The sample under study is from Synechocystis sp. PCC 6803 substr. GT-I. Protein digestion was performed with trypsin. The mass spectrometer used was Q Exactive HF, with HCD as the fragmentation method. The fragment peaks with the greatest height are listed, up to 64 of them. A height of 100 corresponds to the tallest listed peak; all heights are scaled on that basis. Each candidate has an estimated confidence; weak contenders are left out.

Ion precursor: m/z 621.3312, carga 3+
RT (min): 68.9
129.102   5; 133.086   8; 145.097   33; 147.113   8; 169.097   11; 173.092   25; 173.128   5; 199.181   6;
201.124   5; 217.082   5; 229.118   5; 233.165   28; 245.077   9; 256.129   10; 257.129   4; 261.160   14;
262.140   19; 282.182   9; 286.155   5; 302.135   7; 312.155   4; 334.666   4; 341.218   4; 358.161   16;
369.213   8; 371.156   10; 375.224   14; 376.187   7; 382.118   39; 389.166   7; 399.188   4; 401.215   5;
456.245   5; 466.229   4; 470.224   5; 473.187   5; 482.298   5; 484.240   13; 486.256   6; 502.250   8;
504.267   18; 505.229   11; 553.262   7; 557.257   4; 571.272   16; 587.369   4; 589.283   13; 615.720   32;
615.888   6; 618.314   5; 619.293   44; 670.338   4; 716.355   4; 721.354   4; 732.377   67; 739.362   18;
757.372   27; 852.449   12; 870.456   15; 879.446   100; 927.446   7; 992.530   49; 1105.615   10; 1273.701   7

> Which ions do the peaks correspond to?
879.45 y7; 732.38 y6; 992.53 y8; 619.29 y5; 145.10 a2; 233.17 int LF-CO; 757.37 b8; 173.09 b2; 262.14 y2; 739.36 b8-H2O; 504.27 y4; 571.27 b6-H2O; 358.16 int IDE; 870.46 b9; 261.16 int LF; 375.22 y3; 484.24 b5-H2O; 589.28 b6; 852.45 b9-H2O; 505.23 int FIDE; 169.10 int PA; 1105.62 y9; 371.16 b4-H2O; 256.13 int SPA; 282.18 int PAI; 245.08 int DE; 369.21 int ISPA; 147.11 y1; 502.25 b5; 302.14 b3; 389.17 b4; 376.19 int FID; 1273.70 y11; 486.26 y4-H2O; 473.19 int DELD; 201.12 int SI; 229.12 int ID; 129.10 y1-H2O; 217.08 int ES; 173.13 int SI-CO

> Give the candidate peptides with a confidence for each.
TAESISPAILFIDELDK (99%)

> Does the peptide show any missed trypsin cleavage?
No, none.

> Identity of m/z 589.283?
The ion observed at m/z 589.283 is b6. It represents the first 6 residues (TAESIS), charge 1+.

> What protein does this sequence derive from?
Uncharacterized AAA domain-containing protein ycf46 (slr0374, Q55589), residues 313 to 329.

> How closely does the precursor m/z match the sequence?
m/z (calc) = 621.3313; error = -0.2 ppm.